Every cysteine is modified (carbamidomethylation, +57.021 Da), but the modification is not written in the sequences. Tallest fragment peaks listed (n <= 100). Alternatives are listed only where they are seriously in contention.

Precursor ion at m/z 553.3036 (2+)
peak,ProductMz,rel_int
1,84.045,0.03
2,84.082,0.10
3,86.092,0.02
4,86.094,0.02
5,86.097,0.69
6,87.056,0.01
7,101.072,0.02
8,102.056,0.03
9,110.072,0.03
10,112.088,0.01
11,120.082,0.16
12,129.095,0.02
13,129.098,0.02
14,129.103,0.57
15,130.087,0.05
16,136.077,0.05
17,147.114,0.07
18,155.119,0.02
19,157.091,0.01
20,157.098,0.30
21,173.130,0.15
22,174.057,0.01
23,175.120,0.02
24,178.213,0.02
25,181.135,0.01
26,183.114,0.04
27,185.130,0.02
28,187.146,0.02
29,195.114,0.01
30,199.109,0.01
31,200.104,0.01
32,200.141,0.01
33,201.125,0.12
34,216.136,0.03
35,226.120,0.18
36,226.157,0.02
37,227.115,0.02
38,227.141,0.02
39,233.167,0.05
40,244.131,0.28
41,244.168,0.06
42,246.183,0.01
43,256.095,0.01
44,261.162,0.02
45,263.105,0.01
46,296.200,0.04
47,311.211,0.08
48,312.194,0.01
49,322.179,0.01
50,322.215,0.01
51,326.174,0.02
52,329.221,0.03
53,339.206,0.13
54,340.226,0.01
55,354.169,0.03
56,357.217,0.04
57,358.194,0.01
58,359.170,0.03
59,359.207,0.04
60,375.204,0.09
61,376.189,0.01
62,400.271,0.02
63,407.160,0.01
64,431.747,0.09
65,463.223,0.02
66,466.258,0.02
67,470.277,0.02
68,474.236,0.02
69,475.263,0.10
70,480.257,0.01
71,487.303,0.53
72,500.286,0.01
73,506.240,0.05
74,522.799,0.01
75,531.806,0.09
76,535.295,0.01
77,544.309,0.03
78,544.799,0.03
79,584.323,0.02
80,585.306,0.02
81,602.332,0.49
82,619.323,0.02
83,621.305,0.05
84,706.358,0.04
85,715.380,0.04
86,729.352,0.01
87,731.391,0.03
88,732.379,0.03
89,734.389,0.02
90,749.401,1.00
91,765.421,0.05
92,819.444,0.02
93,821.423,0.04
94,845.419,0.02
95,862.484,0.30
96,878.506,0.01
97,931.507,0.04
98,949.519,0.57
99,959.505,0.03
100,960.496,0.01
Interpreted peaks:
147.114,y1+
749.401,y6+
375.204,y6++
862.484,y7+
431.747,y7++
949.519,y8+
475.263,y8++
157.098,b2+
244.131,b3+
357.217,b4+
731.391,b7+
959.505,b9+
480.257,b9++
130.087,y1-NH3+
732.379,y6-NH3+
931.507,y8-H2O+
466.258,y8-H2O++
226.120,b3-H2O+
339.206,b4-H2O+
129.103,a2+
216.136,a3+
329.221,a4+
544.309,prec-H2O++
544.799,prec-NH3++
173.130,internal-SI-CO
183.114,internal-SI-H2O
201.125,internal-SI
84.082,immonium K-NH3
86.097,immonium L/I
112.088,immonium R-NH3
960.496,b9+ isotope
Candidate: GVSIRMSN[Deamidated]LK - 0.75; something unlisted - 0.25
Precursor neutral mass: 1104.593 Da

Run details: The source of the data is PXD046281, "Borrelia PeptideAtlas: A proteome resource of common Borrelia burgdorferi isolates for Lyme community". Sample organism: Borreliella burgdorferi. Recorded for this sample: run type: fraction series; strain: B31-5A4; extract: total proteome, high pH reversed-phase fractionation; fraction: fraction 9.